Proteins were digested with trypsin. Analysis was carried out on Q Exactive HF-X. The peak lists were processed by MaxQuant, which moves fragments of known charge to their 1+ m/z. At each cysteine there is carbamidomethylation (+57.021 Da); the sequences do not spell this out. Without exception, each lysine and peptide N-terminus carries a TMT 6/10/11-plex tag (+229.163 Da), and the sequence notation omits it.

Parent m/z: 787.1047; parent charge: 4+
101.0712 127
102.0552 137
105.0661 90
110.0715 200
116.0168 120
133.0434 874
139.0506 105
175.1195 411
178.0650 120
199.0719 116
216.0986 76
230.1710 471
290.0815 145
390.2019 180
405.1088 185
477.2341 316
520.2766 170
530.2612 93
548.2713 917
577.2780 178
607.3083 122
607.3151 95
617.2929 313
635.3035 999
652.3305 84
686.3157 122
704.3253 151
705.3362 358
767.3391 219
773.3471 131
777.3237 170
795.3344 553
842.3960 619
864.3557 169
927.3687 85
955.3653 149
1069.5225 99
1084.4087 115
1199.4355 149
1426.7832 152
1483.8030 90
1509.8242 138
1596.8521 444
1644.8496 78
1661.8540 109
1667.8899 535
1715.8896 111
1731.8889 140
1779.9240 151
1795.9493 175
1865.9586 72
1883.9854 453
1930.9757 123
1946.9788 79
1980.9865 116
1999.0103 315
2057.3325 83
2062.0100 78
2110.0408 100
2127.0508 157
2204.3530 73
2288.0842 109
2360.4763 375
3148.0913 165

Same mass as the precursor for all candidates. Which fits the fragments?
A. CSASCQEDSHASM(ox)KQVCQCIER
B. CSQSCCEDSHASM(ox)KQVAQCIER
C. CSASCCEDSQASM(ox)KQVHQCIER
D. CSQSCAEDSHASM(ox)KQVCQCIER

The peptide is CSASCCEDSQASM(ox)KQVHQCIER (C). b and y ion matches: 9 for A, 5 for B, 17 for C and 6 for D.

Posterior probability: 0.99
Matched peaks: 175.1195 [y1], 577.2780 [y4], 705.3362 [y5], 842.3960 [y6], 1069.5225 [y8], 1426.7832 [y9], 1731.8889 [y12], 1946.9788 [y14], 2062.0100 [y15], 390.2019 [b1], 477.2341 [b2], 548.2713 [b3], 635.3035 [b4], 795.3344 [b5], 955.3653 [b6], 1084.4087 [b7], 1199.4355 [b8], 1509.8242 [y10-CH4SO], 1596.8521 [y11-CH4SO], 1667.8899 [y12-CH4SO], 1795.9493 [y13-CH4SO], 2127.0508 [y16-CH4SO], 530.2612 [b3-H2O], 617.2929 [b4-H2O], 777.3237 [b5-H2O], 520.2766 [a3], 607.3083 [a4], 767.3391 [a5], 927.3687 [a6], 216.0986 [internal SQ], 290.0815 [internal CE], 405.1088 [internal CED], 101.0712 [Imm-Q], 102.0552 [Imm-E], 110.0715 [Imm-H], 133.0434 [Imm-C(cam)], 230.1710 [tag ion]